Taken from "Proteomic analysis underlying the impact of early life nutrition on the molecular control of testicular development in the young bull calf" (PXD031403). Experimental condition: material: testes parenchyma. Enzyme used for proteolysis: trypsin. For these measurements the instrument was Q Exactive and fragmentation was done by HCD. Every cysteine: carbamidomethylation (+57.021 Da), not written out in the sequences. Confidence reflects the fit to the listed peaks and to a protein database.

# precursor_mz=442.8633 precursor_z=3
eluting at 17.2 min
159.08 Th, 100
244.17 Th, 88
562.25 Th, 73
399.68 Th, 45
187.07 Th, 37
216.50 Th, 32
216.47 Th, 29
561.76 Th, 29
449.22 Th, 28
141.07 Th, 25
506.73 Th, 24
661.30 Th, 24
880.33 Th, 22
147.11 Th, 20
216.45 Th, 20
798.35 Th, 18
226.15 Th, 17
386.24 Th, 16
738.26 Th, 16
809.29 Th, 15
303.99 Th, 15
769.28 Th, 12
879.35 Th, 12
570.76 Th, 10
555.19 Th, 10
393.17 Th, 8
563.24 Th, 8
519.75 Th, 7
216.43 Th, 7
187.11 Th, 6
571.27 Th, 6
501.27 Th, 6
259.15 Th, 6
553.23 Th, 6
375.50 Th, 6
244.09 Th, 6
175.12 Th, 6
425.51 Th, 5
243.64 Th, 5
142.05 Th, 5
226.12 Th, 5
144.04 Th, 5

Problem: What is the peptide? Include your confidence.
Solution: DAQDVHCDAAPK (99%)

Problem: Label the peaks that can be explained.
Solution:
* 147.11 = y1
* 244.17 = y2
* 386.24 = y4
* 501.27 = y5
* 661.30 = y6
* 798.35 = y7
* 399.68 = y7++
* 449.22 = y8++
* 506.73 = y9++
* 570.76 = y10++
* 187.07 = b2
* 226.15 = y2-H2O
* 561.76 = y10-H2O++
* 562.25 = y10-NH3++
* 809.29 = b7-NH3
* 159.08 = a2
* 244.09 = int. QD

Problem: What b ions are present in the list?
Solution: b2.

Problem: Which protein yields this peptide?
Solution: Biotinidase (BTD, A6QQ07), residues 356 to 367.

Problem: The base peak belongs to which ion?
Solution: m/z 159.08 is due to a2, that is, the first 2 residues (DA), charge 1+, minus CO.